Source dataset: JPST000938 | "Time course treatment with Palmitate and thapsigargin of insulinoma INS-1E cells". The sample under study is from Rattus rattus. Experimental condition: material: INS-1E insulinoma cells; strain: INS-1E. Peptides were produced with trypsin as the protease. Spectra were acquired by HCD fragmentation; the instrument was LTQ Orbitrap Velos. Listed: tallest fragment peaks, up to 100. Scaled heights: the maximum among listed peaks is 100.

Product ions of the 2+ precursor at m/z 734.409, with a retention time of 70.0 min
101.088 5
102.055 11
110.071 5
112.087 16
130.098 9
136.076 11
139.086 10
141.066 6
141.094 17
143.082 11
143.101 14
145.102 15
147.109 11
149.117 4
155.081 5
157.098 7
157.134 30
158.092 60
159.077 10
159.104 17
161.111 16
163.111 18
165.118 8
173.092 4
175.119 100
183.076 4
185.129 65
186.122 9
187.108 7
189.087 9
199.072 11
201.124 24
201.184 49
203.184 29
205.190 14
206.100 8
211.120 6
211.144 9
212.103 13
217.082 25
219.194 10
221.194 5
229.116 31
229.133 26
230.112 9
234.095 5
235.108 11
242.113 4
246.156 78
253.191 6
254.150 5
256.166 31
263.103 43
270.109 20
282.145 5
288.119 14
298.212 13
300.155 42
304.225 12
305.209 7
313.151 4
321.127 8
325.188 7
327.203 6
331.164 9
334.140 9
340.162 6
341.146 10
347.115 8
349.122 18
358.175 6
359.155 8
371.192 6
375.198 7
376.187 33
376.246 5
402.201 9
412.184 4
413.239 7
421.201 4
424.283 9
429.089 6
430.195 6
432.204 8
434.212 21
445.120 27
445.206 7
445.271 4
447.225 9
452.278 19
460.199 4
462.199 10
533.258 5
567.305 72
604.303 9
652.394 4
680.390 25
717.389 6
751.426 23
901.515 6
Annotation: 175.119 -> y1 +R | 246.156 -> y2 +A | 375.198 -> y3 +E | 533.258 -> y5 +AS | 604.303 -> y6 +A | 717.389 -> y7 +L | 901.515 -> y9 +LA | 452.278 -> b1 +[iTRAQ8plex]-F | 567.305 -> b2 +D | 680.390 -> b3 +L | 751.426 -> b4 +A | 158.092 -> y1-NH3 | 229.133 -> y2-NH3 | 358.175 -> y3-NH3 | 445.206 -> y4-NH3 | 424.283 -> a1 | 652.394 -> a3 | 212.103 -> internal AAS-H2O | 230.112 -> internal AAS | 256.166 -> internal ALA | 270.109 -> internal ASE-H2O | 288.119 -> internal ASE | 298.212 -> internal LAL | 300.155 -> internal DLA | 327.203 -> internal ALAA | 359.155 -> internal AASE | 413.239 -> internal DLAL | 102.055 -> imm(E) | 112.087 -> imm(R-NH3) | 305.209 -> tag ion
Rank 1: [iTRAQ8plex]-FDLALAASEAR
Assignment confidence: 99%
PTMs: an iTRAQ 8-plex tag on the N-terminus
Formula: C58[13C]7H106N17[15N]O20
Share of listed intensity explained: 43%
Backbone bonds with an ion: 9 of 10
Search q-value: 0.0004
Source protein: RNA polymerase-associated protein CTR9 homolog (Ctr9, G3V897)
Measured neutral mass: 1466.803 Da